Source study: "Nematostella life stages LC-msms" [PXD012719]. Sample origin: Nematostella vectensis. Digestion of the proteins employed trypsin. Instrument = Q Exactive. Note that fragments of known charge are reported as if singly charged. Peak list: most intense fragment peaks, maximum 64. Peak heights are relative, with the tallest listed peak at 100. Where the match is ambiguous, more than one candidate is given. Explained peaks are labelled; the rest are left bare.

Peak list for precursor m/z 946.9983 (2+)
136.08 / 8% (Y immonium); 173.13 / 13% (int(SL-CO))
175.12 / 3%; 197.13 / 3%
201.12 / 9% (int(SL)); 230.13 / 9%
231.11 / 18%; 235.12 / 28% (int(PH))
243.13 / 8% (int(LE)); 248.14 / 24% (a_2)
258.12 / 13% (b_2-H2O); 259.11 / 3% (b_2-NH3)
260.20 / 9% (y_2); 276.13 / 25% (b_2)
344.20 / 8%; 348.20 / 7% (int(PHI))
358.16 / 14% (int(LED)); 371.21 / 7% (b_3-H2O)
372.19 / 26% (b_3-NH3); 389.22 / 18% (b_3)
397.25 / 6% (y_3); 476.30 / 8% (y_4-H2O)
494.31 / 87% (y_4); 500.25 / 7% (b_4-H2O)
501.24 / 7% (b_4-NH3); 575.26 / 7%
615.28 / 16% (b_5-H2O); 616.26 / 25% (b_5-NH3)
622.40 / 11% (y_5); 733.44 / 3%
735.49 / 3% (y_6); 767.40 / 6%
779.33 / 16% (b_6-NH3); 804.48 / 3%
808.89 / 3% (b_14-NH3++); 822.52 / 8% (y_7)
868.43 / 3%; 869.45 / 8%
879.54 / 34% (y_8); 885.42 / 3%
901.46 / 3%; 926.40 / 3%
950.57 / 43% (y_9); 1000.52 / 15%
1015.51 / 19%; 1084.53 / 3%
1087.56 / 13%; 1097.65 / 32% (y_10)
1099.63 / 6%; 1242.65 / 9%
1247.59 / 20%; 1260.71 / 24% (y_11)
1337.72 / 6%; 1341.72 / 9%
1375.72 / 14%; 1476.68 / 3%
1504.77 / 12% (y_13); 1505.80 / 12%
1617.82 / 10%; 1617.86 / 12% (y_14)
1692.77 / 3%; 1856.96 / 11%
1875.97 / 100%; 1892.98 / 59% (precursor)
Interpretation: QFLEDYFAGSLKPHIK
How sure: confident
Competing matches: none
Modifications: none
Molecular formula: C90H133N21O24
Calculated monoisotopic mass: 1891.9832 Da
Intensity explained: 65%
Backbone bonds with an ion: 12 of 15
From protein: Protein disulfide-isomerase (NEMVEDRAFT_v1g218982, A7SXD7)
Position in protein: 336-351
Neutral mass: 1891.982 Da
Stretches of unproven order: Q1-F2, E4-D5, I15-K16